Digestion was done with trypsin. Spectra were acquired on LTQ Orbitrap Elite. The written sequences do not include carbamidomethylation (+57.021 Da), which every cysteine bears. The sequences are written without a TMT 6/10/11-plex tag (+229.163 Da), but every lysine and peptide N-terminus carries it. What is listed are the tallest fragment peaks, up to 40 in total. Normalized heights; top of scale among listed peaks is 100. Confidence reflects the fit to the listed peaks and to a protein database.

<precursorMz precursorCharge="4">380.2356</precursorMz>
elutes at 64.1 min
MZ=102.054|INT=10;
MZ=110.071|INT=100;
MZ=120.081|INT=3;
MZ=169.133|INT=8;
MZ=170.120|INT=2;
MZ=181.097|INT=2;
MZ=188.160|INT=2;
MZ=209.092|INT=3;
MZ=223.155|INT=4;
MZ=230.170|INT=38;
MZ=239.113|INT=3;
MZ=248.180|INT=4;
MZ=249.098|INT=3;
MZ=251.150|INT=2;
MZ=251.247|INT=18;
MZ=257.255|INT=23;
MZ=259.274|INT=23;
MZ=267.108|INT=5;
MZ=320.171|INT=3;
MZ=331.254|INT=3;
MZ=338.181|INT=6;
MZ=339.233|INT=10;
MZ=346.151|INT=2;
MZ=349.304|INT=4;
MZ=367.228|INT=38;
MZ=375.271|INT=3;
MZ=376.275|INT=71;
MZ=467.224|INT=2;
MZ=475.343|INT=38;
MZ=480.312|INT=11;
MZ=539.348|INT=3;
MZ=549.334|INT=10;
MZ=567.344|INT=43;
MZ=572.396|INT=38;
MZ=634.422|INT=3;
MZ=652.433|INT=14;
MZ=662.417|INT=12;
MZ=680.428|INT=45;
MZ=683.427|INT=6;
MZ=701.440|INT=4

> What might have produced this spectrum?
HISLHEPVK (99%)

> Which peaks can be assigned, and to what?
376.275 → y1
475.343 → y2
572.396 → y3
701.440 → y4
367.228 → b1
480.312 → b2
567.344 → b3
680.428 → b4
683.427 → y4-H2O
549.334 → b3-H2O
662.417 → b4-H2O
339.233 → a1
539.348 → a3
652.433 → a4
223.155 → internal LH-CO
239.113 → internal HE-CO
249.098 → internal HE-H2O
251.150 → internal LH
267.108 → internal HE
320.171 → internal SLH-H2O
338.181 → internal SLH
467.224 → internal SLHE
102.054 → E immonium
110.071 → H immonium
230.170 → cleaved tag